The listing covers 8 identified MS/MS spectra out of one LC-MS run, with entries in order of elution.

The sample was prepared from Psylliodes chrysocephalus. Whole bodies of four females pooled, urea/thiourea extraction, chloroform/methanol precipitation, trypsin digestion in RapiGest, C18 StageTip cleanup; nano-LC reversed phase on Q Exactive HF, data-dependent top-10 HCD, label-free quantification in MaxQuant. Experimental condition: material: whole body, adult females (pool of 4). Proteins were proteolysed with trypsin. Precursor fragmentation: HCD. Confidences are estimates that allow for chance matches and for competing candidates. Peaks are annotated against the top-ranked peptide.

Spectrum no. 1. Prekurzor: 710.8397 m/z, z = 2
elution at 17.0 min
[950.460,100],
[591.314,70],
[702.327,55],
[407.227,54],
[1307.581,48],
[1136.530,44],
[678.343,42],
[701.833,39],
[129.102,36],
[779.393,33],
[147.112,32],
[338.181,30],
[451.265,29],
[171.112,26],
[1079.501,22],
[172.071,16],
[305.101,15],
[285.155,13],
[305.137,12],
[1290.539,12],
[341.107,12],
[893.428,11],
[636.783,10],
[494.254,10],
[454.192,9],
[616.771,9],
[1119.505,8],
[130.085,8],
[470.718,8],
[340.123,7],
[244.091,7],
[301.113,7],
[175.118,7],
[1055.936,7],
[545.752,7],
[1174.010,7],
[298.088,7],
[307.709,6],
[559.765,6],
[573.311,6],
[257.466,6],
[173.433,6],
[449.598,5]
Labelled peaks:
y1-H2O 129.102
y1-NH3 130.085
y1 147.112
b2 171.112
internal GN 172.071
internal GEG 244.091
b3 285.155
internal NGE 301.113
y3 407.227
b5-NH3 454.192
y4 494.254
y11-H2O²⁺ 559.765
y5-H2O 573.311
y5 591.314
y12-H2O²⁺ 616.771
y6 678.343
p-H2O²⁺ 701.833
p-NH3²⁺ 702.327
y7 779.393
y8 893.428
y9 950.460
y10 1079.501
y11-NH3 1119.505
y11 1136.530
y13-NH3 1290.539
y13 1307.581
Assignment: IGNGEGNTSPSPYK (99%)
Monoisotopic mass: 1419.6630 Da | Share of listed intensity explained: 80% | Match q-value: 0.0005 | Source protein: Cytochrome b-c1 complex subunit 2, mitochondrial (PSYICH_LOCUS1411, A0A9P0G6Y1) | Residues: 234-247

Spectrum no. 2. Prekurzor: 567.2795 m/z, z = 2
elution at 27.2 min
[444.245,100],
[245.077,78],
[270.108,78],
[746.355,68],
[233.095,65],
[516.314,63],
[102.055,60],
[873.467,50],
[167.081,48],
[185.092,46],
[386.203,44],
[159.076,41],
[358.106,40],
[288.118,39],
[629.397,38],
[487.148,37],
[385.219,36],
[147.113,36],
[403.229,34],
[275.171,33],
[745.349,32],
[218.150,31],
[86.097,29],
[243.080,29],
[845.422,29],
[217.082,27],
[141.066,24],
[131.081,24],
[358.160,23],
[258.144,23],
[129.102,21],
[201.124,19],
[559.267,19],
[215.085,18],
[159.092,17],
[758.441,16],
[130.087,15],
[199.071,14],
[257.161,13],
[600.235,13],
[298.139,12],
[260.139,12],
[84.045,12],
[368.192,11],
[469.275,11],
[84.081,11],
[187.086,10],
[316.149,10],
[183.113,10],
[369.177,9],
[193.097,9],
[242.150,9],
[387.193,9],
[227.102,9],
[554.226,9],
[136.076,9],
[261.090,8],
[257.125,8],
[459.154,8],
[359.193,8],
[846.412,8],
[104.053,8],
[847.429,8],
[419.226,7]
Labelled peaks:
imm E-H2O 84.045
imm K-NH3 84.081
imm L/I 86.097
a1 102.055
imm M 104.053
y1-H2O 129.102
y1-NH3 130.087
y1 147.113
a2 233.095
b2-H2O 243.080
y2-H2O 257.161
y2-NH3 258.144
b2 261.090
y2 275.171
b3-H2O 358.106
internal DEL 358.160
y3-H2O 385.219
y3-NH3 386.203
y3 403.229
b4-H2O 487.148
y4 516.314
b5-H2O 600.235
y5 629.397
y6 758.441
y7 873.467
Assignment: EMDELIQQK (99%)
Monoisotopic mass: 1132.5434 Da | Share of listed intensity explained: 45% | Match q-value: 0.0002 | Source protein: Uncharacterized protein (PSYICH_LOCUS8518, A0A9P0GG61) | Residues: 829-837

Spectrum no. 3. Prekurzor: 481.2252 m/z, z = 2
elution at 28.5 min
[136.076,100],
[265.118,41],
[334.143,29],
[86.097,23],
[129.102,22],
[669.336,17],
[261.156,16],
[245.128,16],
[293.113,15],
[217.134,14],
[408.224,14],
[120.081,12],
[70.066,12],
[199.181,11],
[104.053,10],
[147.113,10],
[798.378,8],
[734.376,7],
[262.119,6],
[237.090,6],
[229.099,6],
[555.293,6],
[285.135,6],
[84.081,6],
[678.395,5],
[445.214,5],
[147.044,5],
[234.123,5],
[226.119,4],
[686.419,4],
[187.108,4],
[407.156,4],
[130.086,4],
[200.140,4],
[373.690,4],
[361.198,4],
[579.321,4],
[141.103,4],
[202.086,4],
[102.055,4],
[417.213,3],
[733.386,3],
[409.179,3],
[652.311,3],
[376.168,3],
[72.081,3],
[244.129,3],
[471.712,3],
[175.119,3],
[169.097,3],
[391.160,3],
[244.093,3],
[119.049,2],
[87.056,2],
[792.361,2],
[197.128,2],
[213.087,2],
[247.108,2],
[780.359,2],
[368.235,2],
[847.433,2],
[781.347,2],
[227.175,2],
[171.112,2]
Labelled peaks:
imm K-NH3 84.081
imm N 87.056
imm E 102.055
imm F 120.081
y1-H2O 129.102
y1-NH3 130.086
imm Y 136.076
y1 147.113
internal NF-CO 234.123
internal EN 244.093
y2-NH3 244.129
y2 261.156
internal NF 262.119
a2 265.118
b2 293.113
internal ENF 391.160
b3 407.156
y3 408.224
y4 555.293
y5-NH3 652.311
y5 669.336
y6-NH3 781.347
y6 798.378
Assignment: YENFFNK (99%)
Monoisotopic mass: 960.4341 Da | Share of listed intensity explained: 56% | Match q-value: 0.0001 | Source protein: Cytochrome c oxidase subunit 5A, mitochondrial (PSYICH_LOCUS12015, A0A9P0GJI6) | Residues: 46-52

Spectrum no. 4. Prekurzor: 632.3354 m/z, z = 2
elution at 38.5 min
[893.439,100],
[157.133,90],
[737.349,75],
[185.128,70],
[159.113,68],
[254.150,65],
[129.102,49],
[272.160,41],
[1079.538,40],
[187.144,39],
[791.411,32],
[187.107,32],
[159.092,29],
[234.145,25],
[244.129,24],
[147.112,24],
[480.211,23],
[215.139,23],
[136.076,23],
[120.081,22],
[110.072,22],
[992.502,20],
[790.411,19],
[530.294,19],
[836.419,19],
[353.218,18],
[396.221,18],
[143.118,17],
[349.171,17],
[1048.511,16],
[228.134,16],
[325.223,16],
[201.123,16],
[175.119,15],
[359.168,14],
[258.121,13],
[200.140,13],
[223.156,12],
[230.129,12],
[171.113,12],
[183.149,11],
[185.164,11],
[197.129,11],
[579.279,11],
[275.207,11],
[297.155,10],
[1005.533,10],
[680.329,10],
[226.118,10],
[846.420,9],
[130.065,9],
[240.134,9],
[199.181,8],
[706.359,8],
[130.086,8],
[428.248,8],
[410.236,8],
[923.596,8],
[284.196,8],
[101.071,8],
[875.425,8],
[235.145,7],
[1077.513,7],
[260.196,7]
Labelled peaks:
y1-H2O 129.102
y1-NH3 130.086
y1 147.112
a2 157.133
internal SV-CO 159.113
b2 185.128
internal SV 187.107
internal LS 201.123
internal SVG-H2O 226.118
y2 234.145
internal SVG 244.129
b3-H2O 254.150
b3 272.160
y3 349.171
b4-H2O 353.218
b5-H2O 410.236
b5 428.248
y4 480.211
y5 579.279
y6 680.329
y7 737.349
y8 836.419
y9-H2O 875.425
y9 893.439
y10 992.502
y11 1079.538
Assignment: ALSVGVGTVMDSK (99%)
Monoisotopic mass: 1262.6540 Da | Share of listed intensity explained: 61% | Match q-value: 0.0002 | Source protein: Glucosamine-6-phosphate isomerase (PSYICH_LOCUS4717, A0A9P0CQ95) | Residues: 185-197

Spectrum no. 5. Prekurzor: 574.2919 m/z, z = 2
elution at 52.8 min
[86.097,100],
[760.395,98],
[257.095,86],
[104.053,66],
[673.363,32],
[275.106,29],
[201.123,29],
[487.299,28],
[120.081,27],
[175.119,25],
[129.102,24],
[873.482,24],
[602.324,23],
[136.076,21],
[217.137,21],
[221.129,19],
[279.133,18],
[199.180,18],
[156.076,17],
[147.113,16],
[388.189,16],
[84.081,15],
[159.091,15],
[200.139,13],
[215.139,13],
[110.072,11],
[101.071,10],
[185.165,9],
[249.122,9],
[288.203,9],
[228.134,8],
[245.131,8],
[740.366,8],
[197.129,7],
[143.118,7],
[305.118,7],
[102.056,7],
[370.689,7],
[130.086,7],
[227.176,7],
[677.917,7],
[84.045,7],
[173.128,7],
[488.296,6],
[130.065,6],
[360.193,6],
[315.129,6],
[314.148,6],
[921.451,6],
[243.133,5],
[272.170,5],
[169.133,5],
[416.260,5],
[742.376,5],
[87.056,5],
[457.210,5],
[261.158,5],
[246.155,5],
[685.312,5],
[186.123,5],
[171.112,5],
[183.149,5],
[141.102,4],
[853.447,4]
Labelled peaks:
imm Q-NH3 84.045
imm L/I 86.097
imm Q 101.071
imm M 104.053
internal LS-CO 173.128
y1 175.119
internal LS 201.123
internal ML-CO 217.137
internal ML 245.131
b2-H2O 257.095
b2 275.106
y2 288.203
internal DAQ 315.129
a3 360.193
b3 388.189
y3 416.260
b4-H2O 457.210
y4 487.299
y5 602.324
y6 673.363
y7 760.395
y8 873.482
Assignment: (+42.01)-TMLSADAQIR (99%)
Monoisotopic mass: 1146.5703 Da | Share of listed intensity explained: 61% | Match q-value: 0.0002 | Source protein: Uncharacterized protein (PSYICH_LOCUS10326, A0A9P0D3S1) | Residues: 2-11

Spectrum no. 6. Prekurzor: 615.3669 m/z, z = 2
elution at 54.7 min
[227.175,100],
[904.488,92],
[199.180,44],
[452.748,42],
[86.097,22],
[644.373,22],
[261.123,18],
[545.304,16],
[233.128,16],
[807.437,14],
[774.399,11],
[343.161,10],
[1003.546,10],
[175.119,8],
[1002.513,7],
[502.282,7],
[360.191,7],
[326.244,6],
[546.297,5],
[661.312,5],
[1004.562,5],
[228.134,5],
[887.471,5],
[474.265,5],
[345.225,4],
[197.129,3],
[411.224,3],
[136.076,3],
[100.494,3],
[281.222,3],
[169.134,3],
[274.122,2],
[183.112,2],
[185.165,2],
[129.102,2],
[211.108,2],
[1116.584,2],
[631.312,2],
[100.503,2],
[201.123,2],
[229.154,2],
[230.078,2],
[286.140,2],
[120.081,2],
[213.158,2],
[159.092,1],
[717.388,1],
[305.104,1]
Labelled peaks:
imm L/I 86.097
imm Y 136.076
internal VP-CO 169.134
y1 175.119
internal LV-CO 185.165
internal VP 197.129
a2 199.180
internal LV 213.158
b2 227.175
internal PY-CO 233.128
internal PY 261.123
b3 326.244
y3 345.225
internal VPY 360.191
y8²⁺ 452.748
y4 474.265
y9²⁺ 502.282
y5 545.304
internal PYVAEA 631.312
y6 644.373
y7 807.437
y8 904.488
Assignment: LLVPYVAEAVR (99%)
Monoisotopic mass: 1228.7180 Da | Share of listed intensity explained: 82% | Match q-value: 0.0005 | Source protein: 3-hydroxyacyl-CoA dehydrogenase (PSYICH_LOCUS2114, A0A9P0CJ37) | Residues: 218-228
Apparently also in the isolation window: LNDILDEIER (2+), giving b2 228.134, b3 343.161, y5 661.312, y6 774.399, y8 1002.513

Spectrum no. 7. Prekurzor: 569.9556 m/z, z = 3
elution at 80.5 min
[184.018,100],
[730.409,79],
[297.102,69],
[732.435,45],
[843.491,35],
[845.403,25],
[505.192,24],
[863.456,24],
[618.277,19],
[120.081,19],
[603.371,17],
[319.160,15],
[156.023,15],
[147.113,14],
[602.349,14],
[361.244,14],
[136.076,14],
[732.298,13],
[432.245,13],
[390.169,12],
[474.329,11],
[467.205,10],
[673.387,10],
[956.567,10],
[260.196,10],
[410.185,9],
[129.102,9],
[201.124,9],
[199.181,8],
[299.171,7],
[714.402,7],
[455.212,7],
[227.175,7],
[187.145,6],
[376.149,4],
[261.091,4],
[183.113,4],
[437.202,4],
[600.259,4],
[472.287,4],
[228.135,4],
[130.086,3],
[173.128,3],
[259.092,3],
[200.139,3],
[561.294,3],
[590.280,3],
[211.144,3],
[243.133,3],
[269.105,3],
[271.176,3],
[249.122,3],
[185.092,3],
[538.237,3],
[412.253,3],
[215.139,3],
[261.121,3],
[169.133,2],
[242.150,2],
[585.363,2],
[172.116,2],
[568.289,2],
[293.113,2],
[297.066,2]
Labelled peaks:
y1-H2O 129.102
y1-NH3 130.086
imm Y 136.076
y1 147.113
a2 185.092
y2 260.196
y3 361.244
b3 376.149
y4 474.329
b4 505.192
y5-H2O 585.363
a5 590.280
y5 603.371
b5 618.277
y6-H2O 714.402
b7 845.403
y7 863.456
Assignment: DPYEINLMEELTLK (99%)
Monoisotopic mass: 1706.8437 Da | Share of listed intensity explained: 26% | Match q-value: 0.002 | Source protein: RNA helicase (PSYICH_LOCUS1688, A0A9P0CEE1) | Residues: 251-264

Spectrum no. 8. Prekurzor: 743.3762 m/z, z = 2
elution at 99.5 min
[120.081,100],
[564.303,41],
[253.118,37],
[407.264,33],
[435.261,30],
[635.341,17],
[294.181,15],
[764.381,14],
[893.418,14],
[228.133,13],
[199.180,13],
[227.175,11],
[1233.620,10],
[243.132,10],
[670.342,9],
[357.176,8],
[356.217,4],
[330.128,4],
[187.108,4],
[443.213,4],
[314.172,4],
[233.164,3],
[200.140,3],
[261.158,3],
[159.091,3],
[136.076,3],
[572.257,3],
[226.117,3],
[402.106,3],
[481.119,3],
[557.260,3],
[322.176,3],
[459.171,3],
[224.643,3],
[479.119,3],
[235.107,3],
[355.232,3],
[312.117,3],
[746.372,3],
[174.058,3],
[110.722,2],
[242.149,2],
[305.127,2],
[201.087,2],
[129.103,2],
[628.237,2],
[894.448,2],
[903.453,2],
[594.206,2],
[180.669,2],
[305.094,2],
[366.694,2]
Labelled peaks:
imm F 120.081
internal LL-CO 199.180
internal LN-CO 200.140
internal EA 201.087
internal LL 227.175
internal LN 228.133
internal IF-CO 233.164
y2-H2O 235.107
internal LE 243.132
y2 253.118
internal IF 261.158
a3 294.181
internal EAE-H2O 312.117
internal LEA 314.172
b3 322.176
internal EAE 330.128
internal LLE 356.217
internal ELN 357.176
a4 407.264
b4 435.261
internal LEAE 443.213
internal EAEE 459.171
b5 564.303
b6 635.341
b7-H2O 746.372
b7 764.381
b8 893.418
b11 1233.620
Assignment: (-17.03)-QPLLEAEELNIFS (99%)
Monoisotopic mass: 1484.7399 Da | Share of listed intensity explained: 85% | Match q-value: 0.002 | Source protein: Innexin (inx, A0A9P0D474) | Residues: 402-414